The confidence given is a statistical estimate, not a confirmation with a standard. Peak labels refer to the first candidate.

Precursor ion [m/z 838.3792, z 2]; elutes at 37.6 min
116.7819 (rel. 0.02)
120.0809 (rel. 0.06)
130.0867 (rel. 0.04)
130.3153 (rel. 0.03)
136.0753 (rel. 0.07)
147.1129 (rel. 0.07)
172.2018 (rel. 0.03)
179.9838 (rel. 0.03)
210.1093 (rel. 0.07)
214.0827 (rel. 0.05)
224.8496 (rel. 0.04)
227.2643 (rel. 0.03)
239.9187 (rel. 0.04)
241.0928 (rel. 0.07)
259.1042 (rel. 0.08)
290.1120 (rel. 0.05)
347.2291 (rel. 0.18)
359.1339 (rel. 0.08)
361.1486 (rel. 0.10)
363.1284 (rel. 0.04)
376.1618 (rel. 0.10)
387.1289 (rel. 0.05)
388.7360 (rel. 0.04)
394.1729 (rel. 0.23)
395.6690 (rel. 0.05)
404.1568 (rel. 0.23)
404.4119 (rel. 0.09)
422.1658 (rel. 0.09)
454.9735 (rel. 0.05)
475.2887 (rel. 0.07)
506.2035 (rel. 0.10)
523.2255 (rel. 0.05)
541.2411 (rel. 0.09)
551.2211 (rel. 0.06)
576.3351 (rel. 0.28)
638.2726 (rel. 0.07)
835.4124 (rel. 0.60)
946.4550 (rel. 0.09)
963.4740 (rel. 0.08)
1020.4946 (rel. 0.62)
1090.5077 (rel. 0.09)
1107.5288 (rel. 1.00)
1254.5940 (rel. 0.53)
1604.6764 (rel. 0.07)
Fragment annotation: 147.1129 (y1), 347.2291 (y3), 475.2887 (y5), 576.3351 (y6), 835.4124 (y9), 963.4740 (y10), 1020.4946 (y11), 1107.5288 (y12), 1254.5940 (y13), 259.1042 (b4), 422.1658 (b5), 130.0867 (y1-NH3), 946.4550 (y10-NH3), 1090.5077 (y12-NH3), 241.0928 (b4-H2O), 404.1568 (b5-H2O), 551.2211 (b6-H2O), 394.1729 (a5), 120.0809 (immonium F), 136.0753 (immonium Y)
Rank 1: GGGSYFSGQGSDTGASLK [firm]
Formula: C70H106N20O28 | Source protein: Transcription factor JunB (JUNB, P17275) | Organism: Homo sapiens | Measured neutral mass: 1674.744 Da

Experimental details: Sampled organism(s): Homo sapiens. Fragmentation technique: HCD.